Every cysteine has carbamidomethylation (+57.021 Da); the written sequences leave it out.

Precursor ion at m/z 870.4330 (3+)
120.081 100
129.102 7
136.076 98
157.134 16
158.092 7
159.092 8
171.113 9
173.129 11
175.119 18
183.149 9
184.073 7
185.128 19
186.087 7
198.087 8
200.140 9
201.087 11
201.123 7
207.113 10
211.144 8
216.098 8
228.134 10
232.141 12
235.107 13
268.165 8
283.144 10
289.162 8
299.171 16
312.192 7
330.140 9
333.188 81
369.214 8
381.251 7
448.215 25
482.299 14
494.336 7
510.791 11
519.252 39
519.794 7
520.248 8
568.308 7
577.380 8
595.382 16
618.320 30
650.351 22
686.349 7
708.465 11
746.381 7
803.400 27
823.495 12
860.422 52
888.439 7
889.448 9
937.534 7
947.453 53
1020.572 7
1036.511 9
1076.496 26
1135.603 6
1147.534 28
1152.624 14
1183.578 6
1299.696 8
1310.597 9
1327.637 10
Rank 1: TPLGLLLDNTNFYAESGGQVADTGR
How sure: 0.99
Modifications: none
Molecular formula: C113H177N31O40
Monoisotopic mass: 2608.2769 Da
Intensity explained: 80%
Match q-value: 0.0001
From protein: Alanine--tRNA ligase (ALA1, Q7SHP9)
Taxon: Neurospora crassa
Residues whose order the peaks leave open: T1-L3, T10-N11
Peaks accounted for:
immonium F 120.08
immonium Y 136.08
y1-17 158.09
a2 171.11
y1 175.12
int. PL-28 183.15
int. GQ 186.09
int. QV-28 200.14
int. AE 201.09
int. YA-28 207.11
int. PL 211.14
y4-17(2+) 216.10
int. QV 228.13
y2 232.14
int. YA 235.11
int. PLG 268.17
int. QVA 299.17
b3 312.19
int. NTN 330.14
y3 333.19
b4 369.21
int. PLGL 381.25
y4 448.22
b5 482.30
int. PLGLL 494.34
y5 519.25
b6 595.38
y6 618.32
b7 708.47
y7 746.38
y8 803.40
b8 823.50
y9 860.42
b9 937.53
y10 947.45
b10-18 1020.57
y11 1076.50
b11-17 1135.60
y12 1147.53
b11 1152.62
b12 1299.70
y13 1310.60

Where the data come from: The sample is from Neurospora crassa. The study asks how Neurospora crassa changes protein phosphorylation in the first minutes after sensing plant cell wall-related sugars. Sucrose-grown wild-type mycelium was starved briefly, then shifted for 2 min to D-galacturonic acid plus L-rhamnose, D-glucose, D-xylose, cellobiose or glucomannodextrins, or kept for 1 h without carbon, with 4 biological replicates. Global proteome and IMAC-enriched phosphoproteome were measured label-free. Experimental condition: strain: FGSC 2489; genotype: wild type; medium: Vogel's salts, pre-grown on 2% sucrose; treatment: glucomannodextrins; dose: 2 mM; time: 2 minute. For digestion, trypsin was used. For these measurements the instrument was Q Exactive.